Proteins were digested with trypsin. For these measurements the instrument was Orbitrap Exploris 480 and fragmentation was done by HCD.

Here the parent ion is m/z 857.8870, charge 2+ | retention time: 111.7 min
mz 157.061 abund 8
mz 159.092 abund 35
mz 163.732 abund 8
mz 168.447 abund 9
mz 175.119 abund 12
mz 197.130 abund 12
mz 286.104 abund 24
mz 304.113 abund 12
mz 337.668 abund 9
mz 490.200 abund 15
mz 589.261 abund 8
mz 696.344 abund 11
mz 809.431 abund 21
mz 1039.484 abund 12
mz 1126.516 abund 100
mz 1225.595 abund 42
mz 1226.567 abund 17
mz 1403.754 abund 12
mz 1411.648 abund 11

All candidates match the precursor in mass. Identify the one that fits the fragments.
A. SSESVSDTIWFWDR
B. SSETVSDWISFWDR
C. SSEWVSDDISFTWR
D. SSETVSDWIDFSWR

Chosen: C (SSEWVSDDISFTWR). In terms of matched b and y ions, the counts are 3 for A, 3 for B, 10 for C and 3 for D.

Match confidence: 99%
Peaks accounted for: 175.12 (y_1 +R) | 696.34 (y_5) | 809.43 (y_6 +I) | 1039.48 (y_8 +DD) | 1126.52 (y_9 +S) | 1225.60 (y_10 +V) | 1411.65 (y_11 +W) | 304.11 (b_3 +SSE) | 490.20 (b_4 +W) | 589.26 (b_5 +V) | 157.06 (b_2-H2O) | 286.10 (b_3-H2O) | 159.09 (W immonium)